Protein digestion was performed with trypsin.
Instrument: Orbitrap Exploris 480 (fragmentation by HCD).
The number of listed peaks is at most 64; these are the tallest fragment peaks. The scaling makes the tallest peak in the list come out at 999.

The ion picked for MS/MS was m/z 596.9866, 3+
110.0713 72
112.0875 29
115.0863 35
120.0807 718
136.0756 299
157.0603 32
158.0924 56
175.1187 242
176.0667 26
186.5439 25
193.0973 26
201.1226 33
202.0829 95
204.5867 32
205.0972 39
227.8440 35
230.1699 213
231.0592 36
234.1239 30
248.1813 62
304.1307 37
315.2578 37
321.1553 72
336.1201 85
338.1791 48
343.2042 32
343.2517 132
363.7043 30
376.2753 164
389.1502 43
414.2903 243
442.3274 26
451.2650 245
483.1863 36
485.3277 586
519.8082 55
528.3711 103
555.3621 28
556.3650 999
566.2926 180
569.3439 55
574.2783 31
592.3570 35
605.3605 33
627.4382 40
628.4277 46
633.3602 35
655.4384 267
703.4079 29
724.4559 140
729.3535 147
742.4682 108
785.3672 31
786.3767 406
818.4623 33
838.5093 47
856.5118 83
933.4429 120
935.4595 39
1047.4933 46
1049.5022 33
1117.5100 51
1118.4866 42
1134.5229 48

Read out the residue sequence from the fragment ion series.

A precursor at m/z 596.9866 with charge 3+ means a neutral mass of 1787.938 Da.

y ions read from the C-terminal end; the starting point is water plus a proton (19.018):
y1 175.1187: +156.1009 = R
y2 338.1791: +163.0604 = Y
y3 451.2650: +113.0859 = L/I
y4 566.2926: +115.0276 = D
y5 729.3535: +163.0609 = Y
y6 786.3767: +57.0232 = G
y7 933.4429: +147.0662 = F
y8 1047.4933: +114.0504 = N
y9 1134.5229: +87.0296 = S
Spacing between the final y ion and MH+: 654.42 = an unresolved gap

In the b series, reading runs from the N-terminus and begins at a proton (1.007):
b1 343.2517: +342.2444 = L/I with the terminal +229.16
b2 414.2903: +71.0386 = A
b3 485.3277: +71.0374 = A
b4 556.3650: +71.0373 = A
b5 655.4384: +99.0734 = V
b6 742.4682: +87.0298 = S
b7 856.5118: +114.0436 = N

The match is the peptide [TMT6plex]-LAAAVSNFGYDLYR. Its calculated mass is 1787.941 Da. The mass differences alone cannot distinguish L from I.

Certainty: 99%
What each peak is: 556.3650 is b4 | 120.0807 is Imm-F | 485.3277 is b3 | 786.3767 is y6 | 136.0756 is Imm-Y | 655.4384 is b5 | 451.2650 is y3 | 414.2903 is b2 | 175.1187 is y1 | 230.1699 is tag ion | 566.2926 is y4 | 729.3535 is y5 | 724.4559 is b6-H2O | 343.2517 is b1 | 933.4429 is y7 | 742.4682 is b6 | 528.3711 is a4 | 202.0829 is internal SN | 336.1201 is internal GYD | 856.5118 is b7 | 321.1553 is y2-NH3 | 158.0924 is y1-NH3 | 1117.5100 is y9-NH3 | 1134.5229 is y9 | 338.1791 is y2 | 838.5093 is b7-H2O | 1047.4933 is y8 | 627.4382 is a5 | 205.0972 is internal FG | 315.2578 is a1 | 483.1863 is internal FGYD | 112.0875 is Imm-R-NH3